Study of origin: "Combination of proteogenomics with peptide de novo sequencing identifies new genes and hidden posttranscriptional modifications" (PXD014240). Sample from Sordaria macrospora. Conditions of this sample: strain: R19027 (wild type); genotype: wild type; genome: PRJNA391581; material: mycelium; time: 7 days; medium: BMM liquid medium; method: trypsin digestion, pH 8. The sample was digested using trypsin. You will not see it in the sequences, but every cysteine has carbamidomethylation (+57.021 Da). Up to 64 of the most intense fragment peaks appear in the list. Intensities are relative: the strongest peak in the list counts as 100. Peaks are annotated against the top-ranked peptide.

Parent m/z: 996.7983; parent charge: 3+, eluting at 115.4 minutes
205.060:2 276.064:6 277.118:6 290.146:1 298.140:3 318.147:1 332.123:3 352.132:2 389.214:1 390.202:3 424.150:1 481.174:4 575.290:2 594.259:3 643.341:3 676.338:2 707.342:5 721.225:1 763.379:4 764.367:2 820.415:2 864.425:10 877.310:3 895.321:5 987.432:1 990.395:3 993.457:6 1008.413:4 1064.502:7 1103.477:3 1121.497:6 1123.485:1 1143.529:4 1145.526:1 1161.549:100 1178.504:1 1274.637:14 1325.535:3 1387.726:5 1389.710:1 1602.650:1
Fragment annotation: y2 +DR at 290.146, y3 +V at 389.214, y4 +W at 575.290, y5 +T at 676.338, y6 +S at 763.379, y7 +T at 864.425, y8 +E at 993.457, y9 +A at 1064.502, y10 +P at 1161.549, y11 +L at 1274.637, y12 +I at 1387.726, b2 +DC at 276.064, b9 at 895.321, b10 +L at 1008.413, b11 +L at 1121.497, b12 +G at 1178.504, b13 +M(+15.99) at 1325.535, y10-18 at 1143.529, b7-18 at 721.225, b9-18 at 877.310, b10-18 at 990.395, b11-18 at 1103.477, internal FE at 277.118, internal PAE at 298.140, internal LGM(+15.99) at 318.147, internal GM(+15.99)F at 352.132, internal FEI at 390.202, internal M(+15.99)FE at 424.150, internal GM(+15.99)FE at 481.174
Suggested sequence: DCFGDGSGVLLGM(+15.99)FEILPAETSTWVDR
Reliability: very high
Mods: oxidation on M13
Formula: C131H198N32O44S2
Share of listed intensity explained: 89%
Bonds covered: 17 of 26
From protein: Importin N-terminal domain-containing protein (SMACR_00993, A0A8S8ZHG6)
Protein's organism: Sordaria macrospora
Neutral mass: 2987.373 Da